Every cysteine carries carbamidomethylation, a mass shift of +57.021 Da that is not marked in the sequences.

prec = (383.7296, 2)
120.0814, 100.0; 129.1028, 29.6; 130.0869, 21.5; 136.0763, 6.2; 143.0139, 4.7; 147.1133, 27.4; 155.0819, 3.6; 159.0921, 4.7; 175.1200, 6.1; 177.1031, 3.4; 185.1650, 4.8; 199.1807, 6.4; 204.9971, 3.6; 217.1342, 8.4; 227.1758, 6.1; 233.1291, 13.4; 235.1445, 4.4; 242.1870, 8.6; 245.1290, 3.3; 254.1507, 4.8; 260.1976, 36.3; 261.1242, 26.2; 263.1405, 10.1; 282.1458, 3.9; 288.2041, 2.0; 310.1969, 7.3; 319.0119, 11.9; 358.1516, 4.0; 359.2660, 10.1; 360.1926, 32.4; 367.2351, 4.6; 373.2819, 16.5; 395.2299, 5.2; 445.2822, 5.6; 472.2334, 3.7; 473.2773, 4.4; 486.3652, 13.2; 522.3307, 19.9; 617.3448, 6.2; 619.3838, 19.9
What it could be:
  FPYVLK, probability 99%
Modified residues: none | Chemical formula: C40H59N7O8 | Monoisotopic mass: 765.4425 Da | Precursor error: +2.8 ppm | Share of listed intensity explained: 76% | Residues whose order the peaks leave open: none
Peak identities: 120.08 F immonium, 129.10 y1-H2O, 130.09 y1-NH3, 136.08 Y immonium, 147.11 y1, 217.13 a2, 233.13 int. PY-CO, 235.14 int. YV-CO, 242.19 y2-H2O, 245.13 b2, 260.20 y2, 261.12 int. PY, 263.14 int. YV, 310.20 y5²⁺, 359.27 y3, 360.19 int. PYV, 473.28 int. PYVL, 522.33 y4, 619.38 y5

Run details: The sample was taken from Homo sapiens. Fragmentation | HCD.